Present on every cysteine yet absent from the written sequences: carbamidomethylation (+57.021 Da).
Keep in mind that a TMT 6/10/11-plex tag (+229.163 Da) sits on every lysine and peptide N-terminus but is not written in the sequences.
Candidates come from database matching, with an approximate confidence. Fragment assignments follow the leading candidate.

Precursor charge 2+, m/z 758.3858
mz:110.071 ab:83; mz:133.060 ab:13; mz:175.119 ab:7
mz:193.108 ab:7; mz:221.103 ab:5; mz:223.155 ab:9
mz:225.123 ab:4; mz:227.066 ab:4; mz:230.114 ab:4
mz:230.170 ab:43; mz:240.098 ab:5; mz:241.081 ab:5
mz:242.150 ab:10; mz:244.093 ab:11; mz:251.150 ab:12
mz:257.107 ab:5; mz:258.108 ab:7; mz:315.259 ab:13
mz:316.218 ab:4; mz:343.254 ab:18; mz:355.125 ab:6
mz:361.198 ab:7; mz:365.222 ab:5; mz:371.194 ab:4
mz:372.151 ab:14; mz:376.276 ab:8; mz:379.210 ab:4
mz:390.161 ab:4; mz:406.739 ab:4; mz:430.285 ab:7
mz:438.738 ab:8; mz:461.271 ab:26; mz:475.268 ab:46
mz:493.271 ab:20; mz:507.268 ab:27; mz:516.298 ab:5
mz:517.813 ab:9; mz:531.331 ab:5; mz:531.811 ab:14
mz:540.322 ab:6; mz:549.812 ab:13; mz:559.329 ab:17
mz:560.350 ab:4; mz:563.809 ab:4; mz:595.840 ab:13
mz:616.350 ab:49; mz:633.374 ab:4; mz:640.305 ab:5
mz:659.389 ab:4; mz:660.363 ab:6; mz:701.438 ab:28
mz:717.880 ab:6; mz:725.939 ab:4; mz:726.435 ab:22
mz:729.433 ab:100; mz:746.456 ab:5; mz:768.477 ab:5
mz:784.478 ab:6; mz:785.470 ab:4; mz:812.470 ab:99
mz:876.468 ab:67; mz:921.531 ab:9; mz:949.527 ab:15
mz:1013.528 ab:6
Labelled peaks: imm H = 110.07, y1+ = 133.06, HL-CO internal = 223.16, QE-CO internal = 230.11, whole tag = 230.17, QE-H2O internal = 240.10, LQ internal = 242.15, y2-H2O+ = 244.09, HL internal = 251.15, QE internal = 258.11, a1+ = 315.26, b1+ = 343.25, LQE internal = 371.19, y3-H2O+ = 372.15, HLQ internal = 379.21, y3+ = 390.16, b2+ = 430.29, b7++ = 507.27, a3+ = 531.33, b3+ = 559.33, b8++ = 563.81, b4+ = 616.35, y5+ = 640.31, a5+ = 701.44, b5+ = 729.43, b6-CH4SO+ = 812.47, b6+ = 876.47, b7-CH4SO+ = 949.53, b7+ = 1013.53
Candidate peptides:
1. ISEGLM(ox)HLQEN, 0.99
Molecular formula: C61[13C]4H107N16[15N]O22S
Monoisotopic mass: 1514.7602 Da
Precursor error: -2.1 ppm
Intensity explained: 69%
Bond coverage: 9 of 10
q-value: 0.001
From protein: Glypican-2 (Gpc2, Q8BKV1)
Protein's organism: Mus musculus
Neutral mass: 1514.757 Da
Peptide ends: one end was not made by the enzyme
Order not fixed by the main ion series: Q9-E10

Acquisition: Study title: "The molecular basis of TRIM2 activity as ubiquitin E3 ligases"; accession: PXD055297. Species in the dataset: Homo sapiens and Mus musculus. The sample: method: TMT isobaric labelling, high pH reversed-phase fractionation, nanoLC-MS/MS DDA; fraction: fraction 10. The protease here was trypsin. Fragmented by HCD.